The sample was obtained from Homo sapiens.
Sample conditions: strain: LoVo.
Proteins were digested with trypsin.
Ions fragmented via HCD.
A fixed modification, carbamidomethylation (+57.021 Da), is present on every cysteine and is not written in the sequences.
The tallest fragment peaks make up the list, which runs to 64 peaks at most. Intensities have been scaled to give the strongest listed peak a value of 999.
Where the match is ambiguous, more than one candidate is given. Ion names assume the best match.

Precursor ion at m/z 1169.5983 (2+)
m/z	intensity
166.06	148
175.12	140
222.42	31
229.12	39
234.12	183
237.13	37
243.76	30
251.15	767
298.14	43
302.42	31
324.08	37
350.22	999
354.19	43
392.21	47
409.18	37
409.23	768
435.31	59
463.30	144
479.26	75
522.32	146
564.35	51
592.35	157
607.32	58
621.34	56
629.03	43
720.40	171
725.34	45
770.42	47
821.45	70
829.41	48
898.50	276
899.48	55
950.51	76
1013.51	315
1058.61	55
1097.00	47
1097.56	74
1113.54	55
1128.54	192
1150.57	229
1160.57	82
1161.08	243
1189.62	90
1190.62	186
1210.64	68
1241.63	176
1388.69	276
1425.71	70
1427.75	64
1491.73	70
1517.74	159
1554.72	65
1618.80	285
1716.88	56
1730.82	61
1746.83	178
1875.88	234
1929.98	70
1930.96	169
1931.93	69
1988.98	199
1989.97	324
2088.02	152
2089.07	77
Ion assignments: 175.12 y1; 409.23 y3; 522.32 y4; 770.42 y6; 898.50 y7; 1013.51 y8; 1128.54 y9; 1241.63 y10; 1388.69 y11; 1517.74 y12; 1618.80 y13; 1746.83 y14; 1875.88 y15; 1988.98 y16; 2088.02 y17; 251.15 b2; 350.22 b3; 463.30 b4; 592.35 b5; 720.40 b6; 821.45 b7; 950.51 b8; 1097.56 b9; 1210.64 b10; 1929.98 b16; 392.21 y3-NH3; 435.31 a4; 564.35 a5; 1160.57 precursor-H2O++; 1161.08 precursor-NH3++; 229.12 int. ID; 237.13 int. HV; 479.26 int. HVIE; 1989.97 y16 isotope
Proposed sequence: IHVIEQTEFIDDQTFLPHR (almost certain, 99%)
Formula: C106H160N28O32; Calculated mass: 2337.1753 Da; Precursor error: +2.9 ppm; Matched intensity: 76%; Backbone bonds with an ion: 15 of 18; Protein: Rho GTPase-activating protein 5 (ARHGAP5, Q13017); Position in protein: 90-108; Taxon: Homo sapiens; Order not shown by the fragments: I1-H2, T14-F15, P17-H18